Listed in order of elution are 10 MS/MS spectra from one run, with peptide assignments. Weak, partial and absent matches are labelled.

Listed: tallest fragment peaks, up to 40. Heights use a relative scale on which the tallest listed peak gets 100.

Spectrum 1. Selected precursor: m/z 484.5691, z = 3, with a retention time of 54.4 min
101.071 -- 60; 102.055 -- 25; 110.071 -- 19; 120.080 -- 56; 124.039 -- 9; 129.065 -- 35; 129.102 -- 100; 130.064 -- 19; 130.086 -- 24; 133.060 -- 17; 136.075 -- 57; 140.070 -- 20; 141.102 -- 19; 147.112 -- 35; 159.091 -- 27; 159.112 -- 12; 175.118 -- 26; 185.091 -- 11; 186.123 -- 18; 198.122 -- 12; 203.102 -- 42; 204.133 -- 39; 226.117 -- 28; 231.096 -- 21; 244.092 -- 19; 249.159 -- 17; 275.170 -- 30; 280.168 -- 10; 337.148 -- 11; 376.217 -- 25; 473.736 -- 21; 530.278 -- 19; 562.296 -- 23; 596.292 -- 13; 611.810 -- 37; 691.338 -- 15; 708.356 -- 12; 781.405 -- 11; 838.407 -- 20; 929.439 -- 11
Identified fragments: y1-H2O 129.102 | a2 101.071 | imm F 120.080 | y2 204.133 | y1 147.112 | b2 129.065 | y3 275.170 | imm W 159.091 | y4 376.217 | imm E 102.055 | y1-NH3 130.086 | y5 562.296 | y7 838.407 | b3 244.092 | y2-H2O 186.123 | y6 691.338 | y10-NH3++ 596.292
Best match: GADQGK(cam)FEWTAGK
Estimated confidence: 0.70
Alternatives: -

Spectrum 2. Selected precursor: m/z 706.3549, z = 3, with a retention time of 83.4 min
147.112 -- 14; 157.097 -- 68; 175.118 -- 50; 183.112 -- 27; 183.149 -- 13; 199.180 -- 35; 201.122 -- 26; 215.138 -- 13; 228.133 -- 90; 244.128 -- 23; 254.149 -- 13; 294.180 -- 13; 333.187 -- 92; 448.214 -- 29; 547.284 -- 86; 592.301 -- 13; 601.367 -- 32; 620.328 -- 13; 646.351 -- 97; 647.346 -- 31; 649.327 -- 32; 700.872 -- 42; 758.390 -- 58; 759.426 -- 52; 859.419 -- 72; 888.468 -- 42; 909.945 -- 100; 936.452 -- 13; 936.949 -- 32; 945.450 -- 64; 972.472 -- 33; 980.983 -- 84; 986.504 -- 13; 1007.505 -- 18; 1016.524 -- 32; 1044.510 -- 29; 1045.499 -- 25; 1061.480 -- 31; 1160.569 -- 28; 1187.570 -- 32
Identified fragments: y16++ 909.945 | y6 646.351 | y3 333.187 | b3 228.133 | y5 547.284 | y18++ 980.983 | y15++ 859.419 | b2 157.097 | y17++ 945.450 | y13++ 758.390 | y7 759.426 | y1 175.118 | y8 888.468 | y12++ 700.872 | y18-NH3++ 972.472 | y9 1016.524 | y17-NH3++ 936.949 | y4 448.214 | AAT internal 244.128 | b18++ 936.452
Best match: GVAATSDDREVQELVVDSAR
Estimated confidence: 0.75
Alternatives: -

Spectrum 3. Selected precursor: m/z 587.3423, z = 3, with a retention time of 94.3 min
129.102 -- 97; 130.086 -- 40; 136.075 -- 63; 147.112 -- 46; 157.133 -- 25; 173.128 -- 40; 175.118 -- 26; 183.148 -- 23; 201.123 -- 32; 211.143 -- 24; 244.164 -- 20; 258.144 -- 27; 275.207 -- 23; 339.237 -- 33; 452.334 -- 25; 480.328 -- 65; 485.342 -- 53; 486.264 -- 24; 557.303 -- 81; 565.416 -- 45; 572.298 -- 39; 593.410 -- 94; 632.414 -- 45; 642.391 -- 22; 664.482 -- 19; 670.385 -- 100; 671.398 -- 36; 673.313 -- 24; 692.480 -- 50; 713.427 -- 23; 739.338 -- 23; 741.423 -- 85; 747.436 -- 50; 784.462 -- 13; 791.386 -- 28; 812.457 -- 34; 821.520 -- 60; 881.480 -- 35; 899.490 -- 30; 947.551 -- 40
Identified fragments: b6 670.385 | y1-H2O 129.102 | b7 741.423 | b5 557.303 | y4 485.342 | y6 747.436 | y1 147.112 | y5 632.414 | SI-CO internal 173.128 | y8 947.551 | y1-NH3 130.086 | b9-H2O 881.480 | b8 812.457 | PLK internal 339.237 | SI internal 201.123 | b9 899.490 | b4 486.264 | PL internal 211.143 | y2 275.207 | PL-CO internal 183.148 | a7 713.427 | a6 642.391 | a8 784.462
Best match: SRIEALAASIDFPLKK via the M+1 peak
Estimated confidence: 0.99
Alternatives: -

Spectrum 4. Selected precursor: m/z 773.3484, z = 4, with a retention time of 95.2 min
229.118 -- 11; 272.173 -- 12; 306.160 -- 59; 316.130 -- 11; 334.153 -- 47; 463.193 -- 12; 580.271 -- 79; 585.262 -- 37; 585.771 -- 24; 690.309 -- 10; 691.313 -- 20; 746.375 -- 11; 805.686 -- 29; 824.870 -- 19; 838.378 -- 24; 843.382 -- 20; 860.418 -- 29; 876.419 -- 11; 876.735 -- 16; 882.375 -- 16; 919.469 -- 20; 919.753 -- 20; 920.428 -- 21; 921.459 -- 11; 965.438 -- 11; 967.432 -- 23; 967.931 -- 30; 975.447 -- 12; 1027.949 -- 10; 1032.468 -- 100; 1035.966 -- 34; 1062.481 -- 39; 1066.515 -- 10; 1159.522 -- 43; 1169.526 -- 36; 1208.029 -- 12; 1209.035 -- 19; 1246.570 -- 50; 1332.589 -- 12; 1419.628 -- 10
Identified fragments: y9 1032.468 | a2 306.160 | b2 334.153 | y10++ 585.262 | y10 1169.526 | y19++ 1035.966 | y18++ M+1 967.931 | y22+++ 805.686 | y7 860.418 | y18++ 967.432 | y23+++ 843.382 | y15++ 824.870 | y16++ 882.375 | y8 975.447 | y22++ 1208.029 | b3 463.193 | y11 1332.589 | y6 746.375 | EV internal 229.118 | WE internal 316.130 | y12 1419.628
Best match: FWEVISQEHGIDATGSYHGDNSNQLER via the M+1 peak
Estimated confidence: 0.65
Alternatives: FWEVISQ(deam)EHGIDATGSYHGDNSNQLER (confidence 0.25)
The 1 Da shift has two readings: isotope or deamidation.

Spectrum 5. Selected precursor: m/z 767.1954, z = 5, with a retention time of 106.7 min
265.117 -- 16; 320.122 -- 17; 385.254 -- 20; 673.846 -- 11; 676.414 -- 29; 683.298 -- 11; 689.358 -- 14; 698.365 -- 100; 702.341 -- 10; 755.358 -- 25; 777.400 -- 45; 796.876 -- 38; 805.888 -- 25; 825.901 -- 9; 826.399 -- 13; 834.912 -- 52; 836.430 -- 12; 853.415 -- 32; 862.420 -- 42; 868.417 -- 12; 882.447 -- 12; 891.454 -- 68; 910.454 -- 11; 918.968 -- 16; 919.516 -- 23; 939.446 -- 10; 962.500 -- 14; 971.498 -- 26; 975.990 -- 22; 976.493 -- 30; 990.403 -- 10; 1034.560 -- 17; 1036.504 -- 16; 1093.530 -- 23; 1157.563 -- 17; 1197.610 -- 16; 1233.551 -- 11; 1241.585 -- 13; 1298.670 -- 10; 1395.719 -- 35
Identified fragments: y11++ 698.365 | y15++ 891.454 | y14++ 834.912 | y13++ 777.400 | b16++ 862.420 | b15-H2O++ 796.876 | y11 1395.719 | b16-H2O++ 853.415 | b18++ M+1 976.493 | y5 676.414 | b15++ 805.888 | b14++ 755.358 | b18++ 975.990 | y3 385.254 | y8 1034.560 | TY internal 265.117 | b17++ 918.968 | y9 1197.610 | y11-H2O++ 689.358 | y14-NH3++ 826.399 | b8 868.417 | y15-H2O++ 882.447 | b6 683.298 | b17-NH3++ 910.454 | y10 1298.670 | y14-H2O++ 825.901
Best match: LDTTHN(deam)GKPSQETVTLLNVLDGTPTYDKDYKPLR via the M+1 peak
Estimated confidence: 0.90
Alternatives: -

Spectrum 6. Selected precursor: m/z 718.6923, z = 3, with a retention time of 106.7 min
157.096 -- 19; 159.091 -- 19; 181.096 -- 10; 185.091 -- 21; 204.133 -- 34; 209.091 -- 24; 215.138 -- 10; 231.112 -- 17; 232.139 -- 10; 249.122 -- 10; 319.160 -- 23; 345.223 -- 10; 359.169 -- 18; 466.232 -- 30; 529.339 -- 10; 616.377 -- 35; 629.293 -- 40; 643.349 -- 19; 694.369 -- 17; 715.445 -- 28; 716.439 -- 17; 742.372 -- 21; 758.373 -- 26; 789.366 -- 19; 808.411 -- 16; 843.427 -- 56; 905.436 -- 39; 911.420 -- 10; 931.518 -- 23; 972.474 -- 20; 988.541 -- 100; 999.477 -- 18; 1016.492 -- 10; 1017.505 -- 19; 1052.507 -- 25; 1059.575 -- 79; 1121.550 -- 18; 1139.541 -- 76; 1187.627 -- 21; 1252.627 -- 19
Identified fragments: y7 843.427 | y5 629.293 | y2 204.133 | y4 466.232 | b2-H2O 209.091 | y3 319.160 | y6 742.372 | y8 972.474 | b7-H2O 789.366 | b9-NH3 1017.505 | b9-H2O 1016.492
Best match: EPPPKEELNFETLYFDGK via the M+1 peak
Estimated confidence: 0.90
Alternatives: -

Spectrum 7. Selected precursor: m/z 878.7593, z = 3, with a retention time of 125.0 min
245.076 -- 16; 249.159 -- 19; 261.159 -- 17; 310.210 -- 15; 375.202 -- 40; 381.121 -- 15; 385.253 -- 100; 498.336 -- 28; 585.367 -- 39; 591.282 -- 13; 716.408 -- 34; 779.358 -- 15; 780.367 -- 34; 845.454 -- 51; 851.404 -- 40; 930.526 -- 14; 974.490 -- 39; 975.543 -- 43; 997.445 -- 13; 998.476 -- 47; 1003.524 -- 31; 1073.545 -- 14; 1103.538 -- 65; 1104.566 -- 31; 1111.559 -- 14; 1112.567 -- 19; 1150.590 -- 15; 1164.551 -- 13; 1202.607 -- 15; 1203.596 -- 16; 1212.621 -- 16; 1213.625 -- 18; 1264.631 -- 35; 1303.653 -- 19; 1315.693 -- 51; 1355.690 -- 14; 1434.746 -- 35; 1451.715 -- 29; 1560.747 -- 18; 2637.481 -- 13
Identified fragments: y3 385.253 | y9 1103.538 | b8 845.454 | b3 375.202 | y5 585.367 | y8 974.490 | y6 716.408 | y4 498.336 | y11 1303.653 | y13 1560.747 | b2 261.159 | y10 1202.607 | b10 1073.545
Best match: LFNISGNVNNPC(cam)TVEEEMSIPLR via the M+1 peak
Estimated confidence: 0.90
Alternatives: -

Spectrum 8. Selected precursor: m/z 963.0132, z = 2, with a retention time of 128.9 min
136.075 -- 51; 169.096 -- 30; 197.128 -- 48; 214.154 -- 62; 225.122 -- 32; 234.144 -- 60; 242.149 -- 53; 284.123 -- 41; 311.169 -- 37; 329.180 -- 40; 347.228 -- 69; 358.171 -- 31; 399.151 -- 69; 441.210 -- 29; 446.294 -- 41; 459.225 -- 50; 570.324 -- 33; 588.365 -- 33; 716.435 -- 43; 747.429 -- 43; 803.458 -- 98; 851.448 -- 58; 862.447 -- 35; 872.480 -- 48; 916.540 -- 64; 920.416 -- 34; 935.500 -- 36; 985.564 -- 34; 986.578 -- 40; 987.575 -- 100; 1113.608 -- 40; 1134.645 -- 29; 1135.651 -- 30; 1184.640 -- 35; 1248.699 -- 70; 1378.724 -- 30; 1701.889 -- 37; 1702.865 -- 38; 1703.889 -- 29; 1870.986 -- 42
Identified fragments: y11 987.575 | y9 803.458 | y13 1248.699 | y3 347.228 | y10 916.540 | a2 214.154 | y2 234.144 | b2 242.149 | b4-NH3 459.225 | y8 716.435 | y4 446.294 | b3 329.180 | b3-H2O 311.169 | b8-NH3 920.416 | y6 588.365 | b2-NH3 225.122 | y12 M+1 1135.651 | y12 1134.645
Best match: QLSFAENFALSGAAAVISK via the M+1 peak
Estimated confidence: 0.98
Alternatives: -

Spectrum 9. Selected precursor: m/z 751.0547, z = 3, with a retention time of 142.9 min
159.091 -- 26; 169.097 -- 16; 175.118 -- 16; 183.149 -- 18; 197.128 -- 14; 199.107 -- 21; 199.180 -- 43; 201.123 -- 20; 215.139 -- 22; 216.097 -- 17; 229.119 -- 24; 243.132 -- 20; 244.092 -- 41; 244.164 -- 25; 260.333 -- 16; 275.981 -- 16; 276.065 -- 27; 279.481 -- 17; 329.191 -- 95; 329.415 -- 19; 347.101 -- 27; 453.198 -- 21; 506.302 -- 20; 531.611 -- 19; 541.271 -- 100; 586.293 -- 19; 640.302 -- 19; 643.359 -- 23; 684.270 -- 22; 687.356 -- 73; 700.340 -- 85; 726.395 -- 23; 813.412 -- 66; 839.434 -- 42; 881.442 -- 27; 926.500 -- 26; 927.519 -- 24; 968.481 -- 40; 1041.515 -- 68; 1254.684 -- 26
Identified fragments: y5 541.271 | y3 329.191 | b6 700.340 | b9 1041.515 | b7 813.412 | y8 839.434 | DQ internal 244.092 | y9 968.481 | y16-H2O++ 881.442 | b8 926.500 | LD internal 229.119 | LE-CO internal 215.139 | TV internal 201.123 | LE internal 243.132 | b5 586.293 | NT internal 216.097 | y1 175.118
Best match: RNTVDNLLDQLENALPDGPR via the M+1 peak
Estimated confidence: 0.99
Alternatives: -

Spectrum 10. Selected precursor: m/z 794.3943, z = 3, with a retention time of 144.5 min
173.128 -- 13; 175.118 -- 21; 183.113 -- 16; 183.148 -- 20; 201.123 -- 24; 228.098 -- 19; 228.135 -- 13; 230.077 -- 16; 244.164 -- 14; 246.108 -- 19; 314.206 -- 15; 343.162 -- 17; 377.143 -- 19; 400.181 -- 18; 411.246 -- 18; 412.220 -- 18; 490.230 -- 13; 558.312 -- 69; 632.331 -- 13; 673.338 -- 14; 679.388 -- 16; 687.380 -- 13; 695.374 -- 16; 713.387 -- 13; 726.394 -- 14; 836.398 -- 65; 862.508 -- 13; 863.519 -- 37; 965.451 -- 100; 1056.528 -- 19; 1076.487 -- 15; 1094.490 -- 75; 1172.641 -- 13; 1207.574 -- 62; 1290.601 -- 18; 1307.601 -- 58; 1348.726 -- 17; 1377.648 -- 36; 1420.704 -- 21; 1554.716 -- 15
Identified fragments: y7 965.451 | y8 1094.490 | y4 558.312 | y6 836.398 | y9 1207.574 | y11-CH4SO 1377.648 | IS internal 201.123 | y1 175.118 | y10-CH4SO 1290.601 | y3 411.246 | PSNI internal 412.220 | b4 400.181 | IS-H2O internal 183.113 | b7-H2O 695.374 | ISL internal 314.206 | y12 1554.716 | y8-H2O 1076.487 | y5 673.338 | b7 713.387 | IS-CO internal 173.128 | NI internal 228.135
Best match: TPSNISLLLSM(ox)LEEYDFHVR via the M+1 peak
Estimated confidence: 0.85
Alternatives: -

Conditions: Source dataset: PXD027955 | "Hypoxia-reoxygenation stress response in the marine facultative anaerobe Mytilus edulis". Sample species: Mytilus edulis. Experimental condition: material: digestive gland mitochondria; extract: phosphoprotein enrichment; treatment: normoxic control. Protein digestion was performed with trypsin. What were the spectra measured on? Q Exactive.